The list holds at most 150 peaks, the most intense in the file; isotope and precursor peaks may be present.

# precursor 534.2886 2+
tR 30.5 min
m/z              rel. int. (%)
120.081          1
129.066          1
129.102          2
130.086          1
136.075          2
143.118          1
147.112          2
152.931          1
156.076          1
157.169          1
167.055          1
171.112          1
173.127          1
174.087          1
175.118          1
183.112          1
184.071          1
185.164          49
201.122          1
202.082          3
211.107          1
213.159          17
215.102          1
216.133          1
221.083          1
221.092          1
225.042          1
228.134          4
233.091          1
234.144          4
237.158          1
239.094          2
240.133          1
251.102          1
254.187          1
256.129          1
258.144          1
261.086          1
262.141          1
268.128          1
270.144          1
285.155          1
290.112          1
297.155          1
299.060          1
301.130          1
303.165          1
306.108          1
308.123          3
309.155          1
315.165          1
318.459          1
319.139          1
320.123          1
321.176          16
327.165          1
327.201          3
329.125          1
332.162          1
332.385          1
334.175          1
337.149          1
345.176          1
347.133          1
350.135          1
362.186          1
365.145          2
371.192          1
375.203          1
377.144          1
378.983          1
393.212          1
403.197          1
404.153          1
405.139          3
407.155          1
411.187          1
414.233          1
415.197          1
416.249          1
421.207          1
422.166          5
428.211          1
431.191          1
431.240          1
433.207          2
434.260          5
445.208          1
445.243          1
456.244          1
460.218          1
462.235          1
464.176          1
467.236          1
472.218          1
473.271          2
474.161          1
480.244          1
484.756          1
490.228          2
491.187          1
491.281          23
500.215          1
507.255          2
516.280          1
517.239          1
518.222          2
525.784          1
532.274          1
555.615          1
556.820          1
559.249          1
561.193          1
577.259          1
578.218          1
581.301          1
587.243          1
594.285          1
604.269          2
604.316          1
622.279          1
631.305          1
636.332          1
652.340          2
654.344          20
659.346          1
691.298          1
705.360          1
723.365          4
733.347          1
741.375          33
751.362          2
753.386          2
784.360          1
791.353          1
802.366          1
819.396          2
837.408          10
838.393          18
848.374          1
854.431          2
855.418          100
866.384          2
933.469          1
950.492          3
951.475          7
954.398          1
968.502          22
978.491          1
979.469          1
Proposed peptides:
1. VLNSYGLSSK (99%)
Modifications: none; Monoisotopic mass: 1066.5659 Da; Mass error: -3.0 ppm; Explained intensity: 84%; Neutral mass: 1066.563 Da
Peak identities:
129.10 → y1-H2O
130.09 → y1-NH3
136.08 → immonium Y
143.12 → int(GL-CO)
147.11 → y1
171.11 → int(GL)
173.13 → int(LS-CO)
174.09 → int(NS-CO)
183.11 → int(LS-H2O)
184.07 → int(NS-H2O)
185.16 → a2
201.12 → int(LS)
202.08 → int(NS)
213.16 → b2
216.13 → y2-H2O
221.09 → int(YG)
228.13 → int(LN)
233.09 → int(SY-H2O)
234.14 → y2
240.13 → int(GLS-H2O)
251.10 → int(SY)
258.14 → int(GLS)
290.11 → int(SYG-H2O)
297.16 → int(LNS-H2O)
303.17 → y3-H2O
308.12 → int(SYG)
315.17 → int(LNS)
321.18 → y3
327.20 → b3
334.18 → int(YGL)
345.18 → int(GLSS)
347.13 → int(NSY-H2O)
362.19 → y7-H2O^2
365.15 → int(NSY)
371.19 → y7^2
414.23 → b4
416.25 → y4-H2O
421.21 → int(SYGL)
422.17 → int(NSYG)
428.21 → y8^2
434.26 → y4
473.27 → y5-H2O
484.76 → y9^2
491.28 → y5
636.33 → y6-H2O
654.34 → y6
723.37 → y7-H2O
741.38 → y7
837.41 → y8-H2O
838.39 → y8-NH3
855.42 → y8
950.49 → y9-H2O
951.48 → y9-NH3
968.50 → y9

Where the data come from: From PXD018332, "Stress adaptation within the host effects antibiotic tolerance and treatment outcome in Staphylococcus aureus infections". The sample originates from Staphylococcus aureus. Peptides were produced with trypsin as the protease. What were the spectra measured on? Q Exactive.